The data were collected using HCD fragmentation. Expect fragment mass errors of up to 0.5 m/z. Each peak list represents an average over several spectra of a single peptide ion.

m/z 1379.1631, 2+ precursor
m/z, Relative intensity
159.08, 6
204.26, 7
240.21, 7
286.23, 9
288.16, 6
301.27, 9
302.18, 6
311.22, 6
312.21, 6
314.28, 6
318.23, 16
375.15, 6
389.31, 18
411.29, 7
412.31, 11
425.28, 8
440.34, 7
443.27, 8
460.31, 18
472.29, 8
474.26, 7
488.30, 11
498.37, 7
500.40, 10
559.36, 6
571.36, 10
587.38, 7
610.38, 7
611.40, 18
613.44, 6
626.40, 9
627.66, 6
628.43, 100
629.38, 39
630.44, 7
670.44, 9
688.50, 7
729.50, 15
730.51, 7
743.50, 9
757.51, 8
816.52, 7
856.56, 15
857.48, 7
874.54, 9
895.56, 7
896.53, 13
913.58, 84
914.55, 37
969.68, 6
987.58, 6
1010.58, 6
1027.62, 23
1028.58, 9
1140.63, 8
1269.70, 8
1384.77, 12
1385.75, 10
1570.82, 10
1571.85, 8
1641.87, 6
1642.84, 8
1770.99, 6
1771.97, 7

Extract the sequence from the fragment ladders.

Precursor (2+) at m/z 1379.1631: neutral mass 2756.312 Da.

y ions, from the C-terminus, starting at water plus a proton (19.018):
y2 204.26: +185.24 = maybe A + N, or G + K/Q; order not shown
y3 318.23: +113.97 = N
y4 389.31: +71.08 = A
y5 460.31: +71.00 = A
y7 628.43: +168.12 = maybe A + P; order not shown
y8 729.50: +101.07 = T
y9 816.52: +87.02 = S
y10 913.58: +97.06 = P
y11 1027.62: +114.04 = N
y12 1140.63: +113.01 = L/I
y13 1269.70: +129.07 = E
y14 1384.77: +115.07 = D
y15 1570.82: +186.05 = W
y16 1641.87: +71.05 = A
y17 1770.99: +129.12 = E
Subtract the last y ion from the whole peptide (MH+): 986.33 = a gap, left open

b ions: N-terminus first, starting mass one proton (1.007):
b? 286.23: +285.22 = maybe E + R, or V + W; order not shown
b? 488.30: +202.07 = maybe A + M, or C + V, or D + S, or T + T; order not shown
b? 587.38: +99.08 = V
b? 688.50: +101.12 = T
b? 874.54: +186.04 = W
b? 987.58: +113.04 = L/I

These steps get as far as {285.22}{202.07}VTWLEAWDELNPST{168.12}AAN{185.24}, leaving the gaps open. Mass does not tell L from I, so L stands for either.

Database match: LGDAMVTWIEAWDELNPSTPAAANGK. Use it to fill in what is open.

285.22 = LGD (calculated 285.132)
202.07 = AM (calculated 202.078)
168.12 = PA (calculated 168.090)
185.24 = GK (calculated 185.116)
Total: 2756.312 Da calculated, 2756.312 Da from the precursor.

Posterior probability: 0.99
Fragment assignments: W immonium = 159.08; y_2 = 204.26; b_3 = 286.23; y_3-NH3 = 301.27; y_3 = 318.23; y_4 = 389.31; y_5-NH3 = 443.27; y_5 = 460.31; b_5 = 488.30; a_6 = 559.36; b_6 = 587.38; y_7-H2O = 610.38; y_7-NH3 = 611.40; y_13-H2O²⁺ = 626.40; y_7 = 628.43; y_7 iso1 = 629.38; b_7-H2O = 670.44; b_7 = 688.50; y_8 = 729.50; y_8 iso1 = 730.51; y_9 = 816.52; b_8-H2O = 856.56; b_8 = 874.54; y_10-H2O = 895.56; y_10-NH3 = 896.53; y_10 = 913.58; y_10 iso1 = 914.55; b_9-H2O = 969.68; b_9 = 987.58; y_11-NH3 = 1010.58; y_11 = 1027.62; y_11 iso1 = 1028.58; y_12 = 1140.63; y_13 = 1269.70; y_14 = 1384.77; y_14 iso1 = 1385.75; y_15 = 1570.82; y_15 iso1 = 1571.85; y_16 = 1641.87; y_16 iso1 = 1642.84; y_17 = 1770.99; y_17 iso1 = 1771.97